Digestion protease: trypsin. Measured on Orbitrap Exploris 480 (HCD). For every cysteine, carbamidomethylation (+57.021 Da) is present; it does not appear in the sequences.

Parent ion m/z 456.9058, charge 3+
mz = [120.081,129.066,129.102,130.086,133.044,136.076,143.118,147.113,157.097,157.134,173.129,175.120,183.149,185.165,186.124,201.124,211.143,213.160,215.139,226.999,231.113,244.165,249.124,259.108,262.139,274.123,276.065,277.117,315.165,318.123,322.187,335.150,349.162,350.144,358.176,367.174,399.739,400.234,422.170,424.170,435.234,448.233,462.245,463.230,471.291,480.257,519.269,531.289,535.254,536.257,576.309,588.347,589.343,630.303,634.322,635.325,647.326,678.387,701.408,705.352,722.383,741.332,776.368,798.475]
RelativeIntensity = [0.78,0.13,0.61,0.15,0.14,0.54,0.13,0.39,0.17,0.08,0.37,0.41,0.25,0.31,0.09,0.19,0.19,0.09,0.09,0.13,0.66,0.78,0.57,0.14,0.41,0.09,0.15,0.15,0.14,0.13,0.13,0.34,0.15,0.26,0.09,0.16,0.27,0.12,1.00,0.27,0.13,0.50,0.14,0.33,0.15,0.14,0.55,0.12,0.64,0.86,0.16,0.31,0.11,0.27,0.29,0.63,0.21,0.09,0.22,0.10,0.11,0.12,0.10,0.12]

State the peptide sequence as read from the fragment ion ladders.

The precursor ion at m/z 456.9058 carries charge 3+, so its neutral mass is 1367.696 Da.

y ions in order from the C-terminus, measured from water plus a proton (19.018):
y1 175.120: +156.102 = R
y2 335.150: +160.030 = C(+57.02)
y3 448.233: +113.083 = L/I
y4 519.269: +71.036 = A
y5 647.326: +128.057 = Q
y6 776.368: +129.042 = E
Last y ion to whole peptide (MH+): 592.33 = a stretch of undetermined residues

Starting from a proton (1.007), the b series reads from the N-terminus:
b? 367.174: +366.167 = a stretch of undetermined residues
b? 480.257: +113.083 = L/I
b? 722.383: +242.126 = a gap that could be E + L/I, or K + N

Across the two ladders, b 480.257 to the complement of y 776.368: 113.09 = L/I

What the steps support is <366.167>LLEQALCR; they leave the rest open. L = Leu or Ile.

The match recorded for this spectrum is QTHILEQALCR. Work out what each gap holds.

366.167: QTH, 366.165 by calculation
The whole peptide comes to 1367.698 Da, against 1367.696 measured.

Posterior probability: 99%
Fragment annotation:
y1: 175.120
y2: 335.150
y3: 448.233
y4: 519.269
y5: 647.326
y6: 776.368
b3: 367.174
b4: 480.257
b6: 722.383
y2-NH3: 318.123
y5-NH3: 630.303
b3-H2O: 349.162
b3-NH3: 350.144
b4-H2O: 462.245
b4-NH3: 463.230
b5-NH3: 576.309
b6-NH3: 705.352
imm. C(cam): 133.044